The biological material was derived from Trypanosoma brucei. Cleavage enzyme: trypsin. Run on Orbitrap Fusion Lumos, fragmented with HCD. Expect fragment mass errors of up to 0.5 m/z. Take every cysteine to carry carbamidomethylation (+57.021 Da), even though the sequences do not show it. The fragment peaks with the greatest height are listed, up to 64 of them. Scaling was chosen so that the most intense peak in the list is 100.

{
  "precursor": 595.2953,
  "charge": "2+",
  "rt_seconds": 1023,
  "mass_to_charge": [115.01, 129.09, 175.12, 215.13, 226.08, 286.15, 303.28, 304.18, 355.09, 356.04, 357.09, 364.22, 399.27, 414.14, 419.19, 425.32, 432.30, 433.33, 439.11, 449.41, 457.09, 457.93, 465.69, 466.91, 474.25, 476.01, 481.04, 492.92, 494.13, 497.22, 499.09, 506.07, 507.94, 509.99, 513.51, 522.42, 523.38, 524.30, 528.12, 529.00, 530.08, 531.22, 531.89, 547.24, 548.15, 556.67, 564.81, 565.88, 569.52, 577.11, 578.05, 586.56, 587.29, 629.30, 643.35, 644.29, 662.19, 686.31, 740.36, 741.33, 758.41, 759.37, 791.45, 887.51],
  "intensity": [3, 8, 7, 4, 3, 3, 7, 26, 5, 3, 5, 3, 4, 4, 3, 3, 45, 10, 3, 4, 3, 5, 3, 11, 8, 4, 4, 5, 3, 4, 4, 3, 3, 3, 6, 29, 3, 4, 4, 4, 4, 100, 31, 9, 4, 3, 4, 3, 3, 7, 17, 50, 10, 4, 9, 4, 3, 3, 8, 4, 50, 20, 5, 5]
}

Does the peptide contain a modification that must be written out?
None to report.

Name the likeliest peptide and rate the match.
ELREDDERK
Estimated probability: 0.99

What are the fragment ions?
215.13  a(2)
303.28  y(2)
399.27  b(3)
432.30  y(3)
433.33  y(3) isotope
531.22  y(8)++
547.24  y(4)
548.15  y(4) isotope
586.56  p-H2O++
643.35  b(5)
740.36  b(6)-H2O
758.41  b(6)
759.37  b(6) isotope
791.45  y(6)
887.51  b(7)